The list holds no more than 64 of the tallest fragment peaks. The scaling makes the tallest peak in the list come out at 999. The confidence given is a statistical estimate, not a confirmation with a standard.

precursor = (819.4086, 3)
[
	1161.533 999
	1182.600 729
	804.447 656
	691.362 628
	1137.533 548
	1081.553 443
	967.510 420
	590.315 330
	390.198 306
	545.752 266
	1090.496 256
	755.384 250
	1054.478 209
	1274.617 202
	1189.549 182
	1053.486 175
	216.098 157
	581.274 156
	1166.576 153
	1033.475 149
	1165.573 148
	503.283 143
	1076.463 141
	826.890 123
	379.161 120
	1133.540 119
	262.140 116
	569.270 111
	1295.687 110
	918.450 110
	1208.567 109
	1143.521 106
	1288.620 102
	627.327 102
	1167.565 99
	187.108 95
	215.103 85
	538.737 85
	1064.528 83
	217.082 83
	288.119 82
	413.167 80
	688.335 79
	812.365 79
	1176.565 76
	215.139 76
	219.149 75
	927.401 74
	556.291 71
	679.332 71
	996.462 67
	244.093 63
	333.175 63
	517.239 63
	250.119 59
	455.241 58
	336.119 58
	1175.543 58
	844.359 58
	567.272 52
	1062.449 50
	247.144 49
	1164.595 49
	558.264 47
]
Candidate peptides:
#1 VFAHTAQYDGAITNYLTSLGADK | 99%
PTMs: none; Formula: C110H166N28O36; Theoretical neutral mass: 2455.2020 Da; Explained intensity: 74%; Bond coverage: 19 of 22; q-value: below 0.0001; Protein match: Bifunctional purine biosynthesis protein PurH (purH, Q0KEC0); Position in protein: 176-198; Precursor neutral mass: 2455.204 Da; Order taken from the database: V1-F2, A3-H4, D22-K23
Peak annotations:
ion	m/z
y2	262.140
y3	333.175
y4	390.198
y5	503.283
y6	590.315
y7	691.362
y8	804.447
y9	967.510
y10	1081.553
y11	1182.600
y12	1295.687
b2	247.144
b4	455.241
b5	556.291
b6	627.327
b7	755.384
b8	918.450
b9	1033.475
b9^2	517.239
b10	1090.496
b10^2	545.752
b11	1161.533
b11^2	581.274
b12	1274.617
b13^2	688.335
b15^2	826.890
y10-NH3	1064.528
y11-H2O	1164.595
y11-NH3	1165.573
b11-H2O	1143.521
b13-H2O^2	679.332
a2	219.149
a11	1133.540
internal-IT	215.139
internal-TN	216.098
internal-DGA	244.093
internal-YDG	336.119
internal-TNY	379.161
y11-NH3 13C	1166.576

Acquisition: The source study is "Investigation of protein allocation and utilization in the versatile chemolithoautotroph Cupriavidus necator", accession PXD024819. The sample under study is from Cupriavidus necator H16. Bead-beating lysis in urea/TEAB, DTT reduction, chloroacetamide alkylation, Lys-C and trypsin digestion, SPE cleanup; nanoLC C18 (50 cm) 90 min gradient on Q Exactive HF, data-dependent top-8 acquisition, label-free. The sample: strain: H16 (DSM 428); genome: GCA_000009285.2; material: whole cells; setting: chemostat steady state; medium: minimal medium, ammonium limitation (fructose carbon source); dilution rate: 0.25 per hour. enzyme=trypsin. Instrument: Q Exactive HF (fragmentation by HCD).